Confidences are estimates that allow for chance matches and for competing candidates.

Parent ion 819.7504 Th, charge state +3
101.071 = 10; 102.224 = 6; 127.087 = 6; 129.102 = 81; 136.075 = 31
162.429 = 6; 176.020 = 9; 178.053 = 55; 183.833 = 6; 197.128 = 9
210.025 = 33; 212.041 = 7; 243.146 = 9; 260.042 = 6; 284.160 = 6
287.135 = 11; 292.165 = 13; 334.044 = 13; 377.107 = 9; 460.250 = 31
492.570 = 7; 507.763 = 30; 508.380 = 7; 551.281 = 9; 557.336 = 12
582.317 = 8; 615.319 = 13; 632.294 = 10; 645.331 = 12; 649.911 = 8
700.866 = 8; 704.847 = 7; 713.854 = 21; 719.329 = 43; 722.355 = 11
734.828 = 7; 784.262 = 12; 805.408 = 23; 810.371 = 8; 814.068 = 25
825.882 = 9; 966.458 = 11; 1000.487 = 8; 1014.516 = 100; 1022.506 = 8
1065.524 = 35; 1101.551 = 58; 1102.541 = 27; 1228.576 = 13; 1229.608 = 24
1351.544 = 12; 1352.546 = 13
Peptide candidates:
* (carb)-AKTDHGAEIVYKSPVVSGDTSPR (0.90)
Modifications: carbamylation on the N-terminus
Formula: C105H169N31O37
Intensity explained: 50%
Cleavages seen: 9 of 22
From protein: Microtubule-associated protein tau (MAPT, P10636)
Species: Homo sapiens
Neutral mass: 2456.229 Da
Residues whose order the peaks leave open: A1-K2, T3-I9, P14-V16, G18-D19, T20-R23
Annotation: 460.250 -> y4; 632.294 -> y6; 719.329 -> y7; 1014.516 -> y10; 507.763 -> y10^2; 1101.551 -> y11; 551.281 -> y11^2; 615.319 -> y12^2; 243.146 -> b2; 966.458 -> b9; 1065.524 -> b10; 1228.576 -> b11; 722.355 -> b13^2; 713.854 -> b13-NH3^2; 814.068 -> precursor-NH3^3; 197.128 -> internal PV; 284.160 -> internal SPV; 292.165 -> internal YK; 136.075 -> immonium Y

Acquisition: In terms of species, the sample is from Homo sapiens. Recorded for this sample: material: UPS1 protein standard spike-in; dose: 600 fmol UPS1; method: Q Exactive shotgun LC-MS/MS. enzyme=trypsin. Fragmented by HCD.